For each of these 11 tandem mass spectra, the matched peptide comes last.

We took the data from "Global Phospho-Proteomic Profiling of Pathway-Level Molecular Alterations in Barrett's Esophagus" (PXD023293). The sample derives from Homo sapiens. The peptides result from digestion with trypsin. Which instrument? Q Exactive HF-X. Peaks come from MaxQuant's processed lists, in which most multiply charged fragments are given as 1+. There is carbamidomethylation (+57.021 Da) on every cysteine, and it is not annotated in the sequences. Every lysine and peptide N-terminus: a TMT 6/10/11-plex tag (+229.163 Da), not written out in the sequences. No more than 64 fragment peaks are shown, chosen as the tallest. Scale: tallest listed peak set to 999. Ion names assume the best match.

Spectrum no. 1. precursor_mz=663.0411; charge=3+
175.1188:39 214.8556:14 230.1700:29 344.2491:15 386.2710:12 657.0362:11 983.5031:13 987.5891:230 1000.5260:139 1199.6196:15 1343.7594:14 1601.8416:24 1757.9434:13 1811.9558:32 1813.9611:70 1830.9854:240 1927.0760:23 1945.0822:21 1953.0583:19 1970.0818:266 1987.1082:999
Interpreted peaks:
y1	175.1188
y6	987.5891
y10	1343.7594
y12	1601.8416
b1	386.2710
b7	1000.5260
b9	1199.6196
b7-17	983.5031
parent-18(3+)	657.0362
parent	1987.1082
whole tag	230.1700
Top hit: REEAAVDAQQQKR
How sure: 0.90

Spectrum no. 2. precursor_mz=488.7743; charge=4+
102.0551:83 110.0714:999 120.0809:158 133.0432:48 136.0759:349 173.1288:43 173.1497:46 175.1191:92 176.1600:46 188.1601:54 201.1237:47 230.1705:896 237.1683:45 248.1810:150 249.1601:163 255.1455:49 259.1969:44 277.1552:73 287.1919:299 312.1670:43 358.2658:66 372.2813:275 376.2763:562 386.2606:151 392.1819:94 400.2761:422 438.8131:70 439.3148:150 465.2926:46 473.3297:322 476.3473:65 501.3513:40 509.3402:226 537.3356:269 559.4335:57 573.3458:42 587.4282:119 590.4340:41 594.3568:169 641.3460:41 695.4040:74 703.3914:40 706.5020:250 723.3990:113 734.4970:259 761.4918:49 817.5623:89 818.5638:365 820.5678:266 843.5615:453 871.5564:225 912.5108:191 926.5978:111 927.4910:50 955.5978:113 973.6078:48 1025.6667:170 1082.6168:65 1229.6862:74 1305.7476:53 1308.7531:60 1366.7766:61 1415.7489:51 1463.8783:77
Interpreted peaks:
y1	376.2763
y2	473.3297
y2(2+)	237.1683
y7	1415.7489
b2	400.2761
b3	537.3356
y1-18	358.2658
a2	372.2813
a3	509.3402
imm. H	110.0714
imm. C(cam)	133.0432
imm. Y	136.0759
whole tag	230.1705
Top hit: IGHYM[Oxidation]KDCPK
How sure: 0.85
Close rivals: other (0.15)

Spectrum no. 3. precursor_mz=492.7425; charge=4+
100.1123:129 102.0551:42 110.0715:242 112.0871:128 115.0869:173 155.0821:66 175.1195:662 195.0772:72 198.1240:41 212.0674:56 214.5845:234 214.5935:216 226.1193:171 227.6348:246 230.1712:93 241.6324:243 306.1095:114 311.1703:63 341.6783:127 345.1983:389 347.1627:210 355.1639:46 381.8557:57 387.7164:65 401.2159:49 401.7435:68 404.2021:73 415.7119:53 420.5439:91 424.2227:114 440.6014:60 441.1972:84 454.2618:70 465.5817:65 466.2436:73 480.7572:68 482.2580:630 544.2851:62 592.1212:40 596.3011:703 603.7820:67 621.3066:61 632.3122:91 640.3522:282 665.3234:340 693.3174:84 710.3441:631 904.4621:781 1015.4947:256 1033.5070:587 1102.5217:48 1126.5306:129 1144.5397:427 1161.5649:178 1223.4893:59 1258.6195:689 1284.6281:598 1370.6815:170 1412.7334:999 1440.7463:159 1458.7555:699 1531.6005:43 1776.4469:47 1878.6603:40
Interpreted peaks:
y1	175.1195
y8(2+)	424.2227
y9	904.4621
y10	1033.5070
y11	1161.5649
y12	1258.6195
b1	345.1983
b2	482.2580
b2(2+)	241.6324
b3	596.3011
b4	710.3441
b5(2+)	404.2021
y6-17	632.3122
y8-17(2+)	415.7119
y10-18	1015.4947
y11-17	1144.5397
b4-17	693.3174
b4-17(2+)	347.1627
a2	454.2618
GP internal	155.0821
PQ-28 internal	198.1240
PQ internal	226.1193
PQE internal	355.1639
imm. E	102.0551
imm. H	110.0715
imm. R-17	112.0871
whole tag	230.1712
Top hit: DHNNPQEGPTSSSGRR
How sure: 0.99

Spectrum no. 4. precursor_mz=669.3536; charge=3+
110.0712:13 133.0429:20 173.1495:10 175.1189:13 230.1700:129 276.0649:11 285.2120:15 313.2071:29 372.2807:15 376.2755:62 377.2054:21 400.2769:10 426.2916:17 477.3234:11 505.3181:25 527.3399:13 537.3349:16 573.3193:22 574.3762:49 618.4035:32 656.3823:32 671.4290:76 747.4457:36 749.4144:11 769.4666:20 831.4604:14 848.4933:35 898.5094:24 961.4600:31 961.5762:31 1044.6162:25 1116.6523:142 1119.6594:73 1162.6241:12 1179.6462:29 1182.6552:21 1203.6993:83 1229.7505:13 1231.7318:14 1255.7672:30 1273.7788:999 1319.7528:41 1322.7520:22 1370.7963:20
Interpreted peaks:
y1	376.2755
y2	477.3234
y3	574.3762
y4	671.4290
y5	831.4604
b5	573.3193
b8	961.4600
imm. C(cam)	133.0429
whole tag	230.1700
Top hit: GATGGLCDLTCPPTK
How sure: 0.90

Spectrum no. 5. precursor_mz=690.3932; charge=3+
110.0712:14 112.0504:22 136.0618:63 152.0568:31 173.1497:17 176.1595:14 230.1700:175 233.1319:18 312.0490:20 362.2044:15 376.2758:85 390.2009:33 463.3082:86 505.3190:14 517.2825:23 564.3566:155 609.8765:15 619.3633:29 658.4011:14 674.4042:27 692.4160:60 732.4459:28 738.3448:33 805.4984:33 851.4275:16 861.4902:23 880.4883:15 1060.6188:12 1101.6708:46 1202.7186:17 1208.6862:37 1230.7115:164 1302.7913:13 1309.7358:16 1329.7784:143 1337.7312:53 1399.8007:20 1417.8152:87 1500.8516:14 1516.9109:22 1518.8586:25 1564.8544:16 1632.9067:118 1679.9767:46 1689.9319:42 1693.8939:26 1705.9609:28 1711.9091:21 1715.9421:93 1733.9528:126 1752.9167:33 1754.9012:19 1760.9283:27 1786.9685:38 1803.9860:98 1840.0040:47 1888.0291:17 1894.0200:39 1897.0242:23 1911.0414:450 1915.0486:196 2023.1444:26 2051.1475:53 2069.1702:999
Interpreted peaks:
y1	376.2758
y2	505.3190
y3	619.3633
y4	732.4459
y5	861.4902
y6(2+)	609.8765
y9	1516.9109
y10	1679.9767
b1	390.2009
b4	738.3448
b5	851.4275
b6	1208.6862
b7	1337.7312
b9	1564.8544
b10	1693.8939
a1	362.2044
a7	1309.7358
parent	2069.1702
whole tag	230.1700
Top hit: CYGQIKELNEK
How sure: 0.90

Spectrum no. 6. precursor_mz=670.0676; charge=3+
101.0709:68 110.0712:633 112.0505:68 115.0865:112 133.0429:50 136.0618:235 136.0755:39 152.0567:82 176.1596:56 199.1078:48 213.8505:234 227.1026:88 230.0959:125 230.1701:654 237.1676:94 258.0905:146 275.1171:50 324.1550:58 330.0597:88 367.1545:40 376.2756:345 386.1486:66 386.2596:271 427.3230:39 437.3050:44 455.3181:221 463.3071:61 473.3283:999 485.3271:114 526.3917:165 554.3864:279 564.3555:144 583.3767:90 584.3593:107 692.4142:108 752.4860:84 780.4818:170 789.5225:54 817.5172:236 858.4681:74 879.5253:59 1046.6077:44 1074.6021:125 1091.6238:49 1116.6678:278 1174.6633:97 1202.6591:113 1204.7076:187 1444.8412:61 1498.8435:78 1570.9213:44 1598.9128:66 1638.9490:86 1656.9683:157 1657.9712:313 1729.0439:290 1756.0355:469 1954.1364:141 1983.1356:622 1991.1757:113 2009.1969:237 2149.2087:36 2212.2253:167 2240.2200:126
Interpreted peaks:
y1	376.2756
y2	463.3071
y3	564.3555
y4	692.4142
b6	1116.6678
b9	1444.8412
imm. Q	101.0709
whole tag	230.1701
Top hit: KTAIEDSIQTSK
How sure: 0.90

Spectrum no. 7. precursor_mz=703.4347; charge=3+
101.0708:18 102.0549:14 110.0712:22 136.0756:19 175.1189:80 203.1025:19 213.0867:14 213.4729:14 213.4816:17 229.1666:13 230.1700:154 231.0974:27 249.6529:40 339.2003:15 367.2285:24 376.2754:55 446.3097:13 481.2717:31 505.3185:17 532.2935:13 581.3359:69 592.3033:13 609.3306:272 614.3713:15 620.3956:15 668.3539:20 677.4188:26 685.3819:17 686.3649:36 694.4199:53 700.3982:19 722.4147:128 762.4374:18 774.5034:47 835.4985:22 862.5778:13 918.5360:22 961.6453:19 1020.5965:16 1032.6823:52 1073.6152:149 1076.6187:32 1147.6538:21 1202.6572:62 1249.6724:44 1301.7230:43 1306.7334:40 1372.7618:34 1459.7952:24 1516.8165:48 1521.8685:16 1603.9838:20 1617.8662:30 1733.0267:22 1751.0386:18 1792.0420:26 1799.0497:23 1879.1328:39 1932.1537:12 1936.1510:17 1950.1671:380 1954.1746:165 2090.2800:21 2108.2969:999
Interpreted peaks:
y1	376.2754
y2	505.3185
y3	862.5778
y4	961.6453
y5	1032.6823
y10	1521.8685
b6	1076.6187
b7	1147.6538
b9	1603.9838
b10	1733.0267
parent	2108.2969
imm. E	102.0549
whole tag	230.1700
Top hit: KMSAAEAVKEK
How sure: 0.90

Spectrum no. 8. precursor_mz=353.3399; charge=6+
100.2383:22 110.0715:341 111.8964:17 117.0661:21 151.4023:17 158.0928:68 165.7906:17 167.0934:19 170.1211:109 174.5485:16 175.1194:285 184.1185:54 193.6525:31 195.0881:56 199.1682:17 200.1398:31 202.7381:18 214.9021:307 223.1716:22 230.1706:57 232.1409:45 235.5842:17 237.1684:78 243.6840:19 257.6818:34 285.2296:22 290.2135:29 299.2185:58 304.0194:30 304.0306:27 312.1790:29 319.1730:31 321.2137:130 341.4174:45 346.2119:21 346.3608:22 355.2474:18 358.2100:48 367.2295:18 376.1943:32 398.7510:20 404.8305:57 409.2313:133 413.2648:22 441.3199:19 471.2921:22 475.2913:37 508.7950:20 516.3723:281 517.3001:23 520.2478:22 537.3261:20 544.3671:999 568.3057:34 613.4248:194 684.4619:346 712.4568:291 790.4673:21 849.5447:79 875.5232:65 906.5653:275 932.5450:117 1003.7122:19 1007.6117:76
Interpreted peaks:
y1	175.1194
y2	232.1409
y3	319.1730
y4	376.1943
y6	520.2478
b1	367.2295
b1(2+)	184.1185
b4	568.3057
y1-17	158.0928
imm. H	110.0715
whole tag	230.1706
Top hit: HGSGLGHSSSHGQHGSGSGR
How sure: 0.90

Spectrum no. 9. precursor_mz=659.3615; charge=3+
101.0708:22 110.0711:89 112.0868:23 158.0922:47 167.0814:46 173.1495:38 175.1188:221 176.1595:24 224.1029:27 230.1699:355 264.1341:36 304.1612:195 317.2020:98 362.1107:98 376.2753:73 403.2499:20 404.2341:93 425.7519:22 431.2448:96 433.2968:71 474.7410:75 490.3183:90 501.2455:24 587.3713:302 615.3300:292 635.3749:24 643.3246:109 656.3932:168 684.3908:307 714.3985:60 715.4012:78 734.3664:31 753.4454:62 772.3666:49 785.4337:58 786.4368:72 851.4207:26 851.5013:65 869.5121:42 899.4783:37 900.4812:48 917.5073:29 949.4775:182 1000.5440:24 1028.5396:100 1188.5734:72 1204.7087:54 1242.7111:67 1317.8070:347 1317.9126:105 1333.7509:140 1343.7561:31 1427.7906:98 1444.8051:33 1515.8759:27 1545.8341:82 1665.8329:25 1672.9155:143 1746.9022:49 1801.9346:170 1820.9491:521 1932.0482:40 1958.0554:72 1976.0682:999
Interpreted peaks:
y1	175.1188
y2	304.1612
y6	734.3664
y8	1204.7087
y9	1333.7509
y11	1545.8341
b1	317.2020
b2	431.2448
b4	643.3246
b5	772.3666
b7	1242.7111
b8	1343.7561
b9	1444.8051
b11	1672.9155
y1-17	158.0922
b9-17(2+)	714.3985
a2	403.2499
a4	615.3300
parent	1976.0682
imm. R-17	112.0868
whole tag	230.1699
Top hit: SNPDELKTTVEER
How sure: 0.99

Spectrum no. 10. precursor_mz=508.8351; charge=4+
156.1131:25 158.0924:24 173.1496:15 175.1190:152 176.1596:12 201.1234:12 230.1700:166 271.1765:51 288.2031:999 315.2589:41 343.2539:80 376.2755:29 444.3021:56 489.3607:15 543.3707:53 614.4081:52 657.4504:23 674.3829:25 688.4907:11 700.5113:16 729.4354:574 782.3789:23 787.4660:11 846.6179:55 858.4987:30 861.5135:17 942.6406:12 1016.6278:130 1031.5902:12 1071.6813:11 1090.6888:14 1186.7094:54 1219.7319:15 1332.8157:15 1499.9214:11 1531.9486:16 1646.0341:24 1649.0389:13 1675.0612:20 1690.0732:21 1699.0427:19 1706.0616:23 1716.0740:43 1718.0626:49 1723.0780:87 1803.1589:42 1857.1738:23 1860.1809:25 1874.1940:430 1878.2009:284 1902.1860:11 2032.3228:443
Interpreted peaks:
y1	376.2755
y2	489.3607
y3	846.6179
y5	1090.6888
y6	1219.7319
y7	1332.8157
y8	1690.0732
b1	343.2539
b2	700.5113
b4	942.6406
b5	1071.6813
b6	1186.7094
a1	315.2589
parent	2032.3228
whole tag	230.1700
Top hit: LKIEEDKLK
How sure: 0.90

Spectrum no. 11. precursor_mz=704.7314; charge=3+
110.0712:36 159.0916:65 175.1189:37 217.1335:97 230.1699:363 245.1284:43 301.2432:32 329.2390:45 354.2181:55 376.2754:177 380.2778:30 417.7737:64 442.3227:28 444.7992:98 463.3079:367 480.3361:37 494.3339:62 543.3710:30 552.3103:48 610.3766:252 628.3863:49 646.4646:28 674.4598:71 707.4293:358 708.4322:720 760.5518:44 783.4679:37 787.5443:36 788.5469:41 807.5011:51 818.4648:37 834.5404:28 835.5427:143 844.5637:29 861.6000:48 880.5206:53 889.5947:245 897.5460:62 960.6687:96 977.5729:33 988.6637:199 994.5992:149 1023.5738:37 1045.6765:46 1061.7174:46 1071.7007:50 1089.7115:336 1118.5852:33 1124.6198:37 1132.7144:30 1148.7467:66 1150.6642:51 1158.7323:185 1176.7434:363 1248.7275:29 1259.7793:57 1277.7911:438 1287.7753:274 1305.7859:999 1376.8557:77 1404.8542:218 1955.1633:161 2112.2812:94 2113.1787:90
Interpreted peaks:
y1	376.2754
y6	897.5460
y7	994.5992
b1	329.2390
b2	442.3227
b3	543.3710
b6	818.4648
b8	1118.5852
y5-17	783.4679
y6-17	880.5206
y7-17	977.5729
a1	301.2432
imm. W	159.0916
whole tag	230.1699
Top hit: VLTMSGWNPPPGNRK
How sure: 0.90